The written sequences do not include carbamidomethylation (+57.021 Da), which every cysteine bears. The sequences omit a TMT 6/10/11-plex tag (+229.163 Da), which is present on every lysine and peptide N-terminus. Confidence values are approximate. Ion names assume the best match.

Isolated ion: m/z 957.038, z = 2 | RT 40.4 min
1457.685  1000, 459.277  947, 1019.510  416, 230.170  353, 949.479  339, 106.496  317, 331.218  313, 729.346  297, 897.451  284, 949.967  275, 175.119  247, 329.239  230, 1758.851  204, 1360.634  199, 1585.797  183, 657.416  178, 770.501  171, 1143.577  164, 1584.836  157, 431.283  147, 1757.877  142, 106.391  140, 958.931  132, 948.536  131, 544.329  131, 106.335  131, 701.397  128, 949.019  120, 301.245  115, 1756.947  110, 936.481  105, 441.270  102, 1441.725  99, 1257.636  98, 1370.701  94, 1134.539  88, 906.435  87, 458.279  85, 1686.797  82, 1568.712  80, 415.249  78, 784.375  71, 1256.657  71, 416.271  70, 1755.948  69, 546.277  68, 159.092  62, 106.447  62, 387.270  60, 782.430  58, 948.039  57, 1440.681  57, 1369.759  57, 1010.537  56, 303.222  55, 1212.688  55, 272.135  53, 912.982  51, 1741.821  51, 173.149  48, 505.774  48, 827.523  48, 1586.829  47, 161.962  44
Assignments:
| m/z | ion |
|---|---|
| 175.12 | y1 |
| 230.17 | whole tag |
| 301.25 | a1 |
| 329.24 | b1 |
| 387.27 | y3 |
| 416.27 | b2 |
| 544.33 | b4 |
| 657.42 | b5 |
| 701.40 | y6 |
| 770.50 | b6 |
| 827.52 | b7 |
| 948.04 | precursor-H2O++ |
| 948.54 | precursor-NH3++ |
| 1143.58 | y10 |
| 1212.69 | b10 |
| 1256.66 | y11 |
| 1369.76 | y12 |
| 1584.84 | y15 |
Best candidate: VSGALLGQQEGQEVLR [secure]
Monoisotopic mass: 1912.0581 Da
Intensity explained: 24%
Bond coverage: 9 of 15
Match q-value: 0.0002
Residues the ladder does not order: G3-A4, Q8-E10, G11-E13, V14-L15

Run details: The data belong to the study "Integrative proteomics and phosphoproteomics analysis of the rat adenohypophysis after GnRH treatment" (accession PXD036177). The sample was sourced from Rattus norvegicus. Experimental condition: material: adenohypophysis; multiplexed conditions: negative control and GnRH (gonadorelin) treated. Protease for the digest: trypsin. Fragment spectra were generated by HCD and measured on Q Exactive HF.